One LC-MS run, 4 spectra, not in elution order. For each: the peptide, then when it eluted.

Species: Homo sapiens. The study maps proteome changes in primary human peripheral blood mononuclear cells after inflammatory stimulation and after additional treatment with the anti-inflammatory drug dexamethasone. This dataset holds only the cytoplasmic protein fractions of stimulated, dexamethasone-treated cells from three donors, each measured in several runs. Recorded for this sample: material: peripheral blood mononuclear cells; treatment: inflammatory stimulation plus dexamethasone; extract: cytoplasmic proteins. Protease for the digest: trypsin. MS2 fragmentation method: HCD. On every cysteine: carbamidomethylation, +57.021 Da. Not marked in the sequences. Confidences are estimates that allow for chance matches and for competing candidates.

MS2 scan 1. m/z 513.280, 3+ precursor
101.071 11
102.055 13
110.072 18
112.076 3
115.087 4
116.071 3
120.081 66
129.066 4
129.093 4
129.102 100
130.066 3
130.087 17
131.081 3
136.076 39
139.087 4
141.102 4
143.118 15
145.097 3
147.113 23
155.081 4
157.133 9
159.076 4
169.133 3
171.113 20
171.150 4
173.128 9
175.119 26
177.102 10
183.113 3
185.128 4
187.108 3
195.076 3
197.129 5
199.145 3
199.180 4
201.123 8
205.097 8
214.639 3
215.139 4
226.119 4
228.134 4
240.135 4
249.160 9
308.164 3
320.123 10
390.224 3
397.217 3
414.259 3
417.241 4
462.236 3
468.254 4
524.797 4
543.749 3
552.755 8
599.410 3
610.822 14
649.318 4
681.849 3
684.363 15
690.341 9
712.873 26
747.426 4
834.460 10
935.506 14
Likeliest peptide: LGFGDLTSGKSEAKK
Chance of being right: 99%
Peak annotations: 147.113 = y1, 747.426 = y7, 834.460 = y8, 935.506 = y9, 468.254 = y9^2+, 524.797 = y10^2+, 610.822 = y12^2+, 684.363 = y13^2+, 712.873 = y14^2+, 171.113 = b2, 129.102 = y1-18, 130.087 = y1-17, 143.118 = a2, 320.123 = int. FGD, 102.055 = imm E, 120.081 = imm F
Elution time: 30.3 minutes

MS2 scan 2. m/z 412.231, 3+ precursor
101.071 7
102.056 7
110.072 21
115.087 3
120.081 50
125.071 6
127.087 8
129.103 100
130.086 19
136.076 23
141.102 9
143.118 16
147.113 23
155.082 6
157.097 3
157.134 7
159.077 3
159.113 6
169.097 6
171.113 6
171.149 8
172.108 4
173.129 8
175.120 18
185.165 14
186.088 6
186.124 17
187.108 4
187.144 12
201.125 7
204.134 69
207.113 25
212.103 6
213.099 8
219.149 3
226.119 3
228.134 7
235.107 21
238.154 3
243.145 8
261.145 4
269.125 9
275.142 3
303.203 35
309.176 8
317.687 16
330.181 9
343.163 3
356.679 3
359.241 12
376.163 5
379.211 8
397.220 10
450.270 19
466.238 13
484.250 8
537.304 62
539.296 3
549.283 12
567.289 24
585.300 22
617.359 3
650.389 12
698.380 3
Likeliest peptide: KGGPGSTLSFVGK
Chance of being right: 99%
Peak annotations: 147.113 = y1, 204.134 = y2, 303.203 = y3, 450.270 = y4, 537.304 = y5, 650.389 = y6, 186.124 = b2, 243.145 = b3, 397.220 = b5, 484.250 = b6, 585.300 = b7, 698.380 = b8, 129.103 = y1-18, 130.086 = y1-17, 187.108 = y2-17, 169.097 = b2-17, 226.119 = b3-17, 379.211 = b5-18, 466.238 = b6-18, 567.289 = b7-18, 127.087 = int. GP-28, 155.082 = int. GP, 157.097 = int. VG, 173.129 = int. LS-28, 201.125 = int. LS, 207.113 = int. SF-28, 212.103 = int. GGP, 235.107 = int. SF, 269.125 = int. GGPG, 343.163 = int. PGST, 120.081 = imm F
Elution time: 32.2 minutes

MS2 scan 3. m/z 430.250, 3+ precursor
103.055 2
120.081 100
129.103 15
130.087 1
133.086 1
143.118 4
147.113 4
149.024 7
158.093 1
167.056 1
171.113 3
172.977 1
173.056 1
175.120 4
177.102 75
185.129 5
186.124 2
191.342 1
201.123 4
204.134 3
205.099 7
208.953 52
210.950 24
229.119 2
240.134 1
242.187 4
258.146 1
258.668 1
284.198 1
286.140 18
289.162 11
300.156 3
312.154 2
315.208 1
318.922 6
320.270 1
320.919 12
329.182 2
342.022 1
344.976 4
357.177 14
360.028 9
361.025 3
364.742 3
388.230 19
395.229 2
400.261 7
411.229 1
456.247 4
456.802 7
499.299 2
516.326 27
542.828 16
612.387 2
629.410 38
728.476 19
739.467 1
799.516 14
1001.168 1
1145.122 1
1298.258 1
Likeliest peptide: GFGDLAVLKVGGR
Chance of being right: 99%
Peak annotations: 175.120 = y1, 289.162 = y3, 388.230 = y4, 516.326 = y5, 258.668 = y5^2+, 629.410 = y6, 315.208 = y6^2+, 728.476 = y7, 364.742 = y7^2+, 799.516 = y8, 400.261 = y8^2+, 456.802 = y9^2+, 542.828 = y11^2+, 205.099 = b2, 158.093 = y1-17, 499.299 = y5-17, 612.387 = y6-17, 177.102 = a2, 143.118 = int. AV-28, 171.113 = int. AV, 173.056 = int. GD, 185.129 = int. LA, 201.123 = int. DL-28, 229.119 = int. DL, 242.187 = int. LK, 284.198 = int. LAV, 286.140 = int. GDL, 300.156 = int. DLA, 357.177 = int. GDLA, 120.081 = imm F
Elution time: 116.1 minutes

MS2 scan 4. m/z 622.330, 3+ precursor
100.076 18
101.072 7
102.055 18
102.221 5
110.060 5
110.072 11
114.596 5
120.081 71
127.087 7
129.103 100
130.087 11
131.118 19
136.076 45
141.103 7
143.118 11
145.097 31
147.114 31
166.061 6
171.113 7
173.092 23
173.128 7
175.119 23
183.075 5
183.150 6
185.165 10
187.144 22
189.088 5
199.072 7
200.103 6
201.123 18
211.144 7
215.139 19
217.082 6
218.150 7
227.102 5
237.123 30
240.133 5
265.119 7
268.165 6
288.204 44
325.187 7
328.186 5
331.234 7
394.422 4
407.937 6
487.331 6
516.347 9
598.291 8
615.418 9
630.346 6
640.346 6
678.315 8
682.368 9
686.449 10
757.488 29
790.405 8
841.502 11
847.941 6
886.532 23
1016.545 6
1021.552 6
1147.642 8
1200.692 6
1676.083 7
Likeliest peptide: ATLSESENFEAAVGKLAK
Chance of being right: 90%
Peak annotations: 147.114 = y1, 218.150 = y2, 331.234 = y3, 516.347 = y5, 615.418 = y6, 686.449 = y7, 757.488 = y8, 886.532 = y9, 1147.642 = y11, 682.368 = y13^2+, 790.405 = y15^2+, 173.092 = b2, 129.103 = y1-18, 130.087 = y1-17, 201.123 = y2-17, 630.346 = y12-17^2+, 268.165 = b3-18, 145.097 = a2, 102.055 = imm E, 120.081 = imm F
Elution time: 121.8 minutes